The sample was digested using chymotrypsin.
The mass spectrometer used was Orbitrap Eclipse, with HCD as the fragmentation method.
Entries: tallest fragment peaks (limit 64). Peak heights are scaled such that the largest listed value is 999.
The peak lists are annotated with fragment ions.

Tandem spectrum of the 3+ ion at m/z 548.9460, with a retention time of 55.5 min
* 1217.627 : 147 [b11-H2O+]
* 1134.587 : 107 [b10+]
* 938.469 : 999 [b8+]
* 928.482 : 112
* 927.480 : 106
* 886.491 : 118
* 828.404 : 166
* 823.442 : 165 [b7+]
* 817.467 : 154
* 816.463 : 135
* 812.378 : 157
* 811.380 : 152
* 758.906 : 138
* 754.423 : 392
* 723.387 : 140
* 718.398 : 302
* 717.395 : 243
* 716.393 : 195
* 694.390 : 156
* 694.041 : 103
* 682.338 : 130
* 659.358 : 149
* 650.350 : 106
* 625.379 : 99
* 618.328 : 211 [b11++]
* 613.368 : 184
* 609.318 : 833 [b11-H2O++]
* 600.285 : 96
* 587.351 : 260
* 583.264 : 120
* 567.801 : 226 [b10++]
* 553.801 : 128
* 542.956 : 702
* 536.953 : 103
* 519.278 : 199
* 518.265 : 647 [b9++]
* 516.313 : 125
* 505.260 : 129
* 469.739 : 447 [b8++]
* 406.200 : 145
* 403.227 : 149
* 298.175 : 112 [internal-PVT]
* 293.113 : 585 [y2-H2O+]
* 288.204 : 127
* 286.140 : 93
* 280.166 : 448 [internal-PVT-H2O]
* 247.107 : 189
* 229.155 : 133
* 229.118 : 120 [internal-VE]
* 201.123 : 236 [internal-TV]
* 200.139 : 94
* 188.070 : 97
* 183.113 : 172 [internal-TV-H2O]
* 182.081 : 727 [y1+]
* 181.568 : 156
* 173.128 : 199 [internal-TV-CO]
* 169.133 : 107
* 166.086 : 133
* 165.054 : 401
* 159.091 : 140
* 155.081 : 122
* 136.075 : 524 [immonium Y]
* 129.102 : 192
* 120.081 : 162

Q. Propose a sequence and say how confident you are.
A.
1. SHRLTVEDPVTVEY: almost certain, 99%

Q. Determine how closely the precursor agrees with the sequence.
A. That is an error of +0.4 ppm, since the calculated m/z is 548.9458.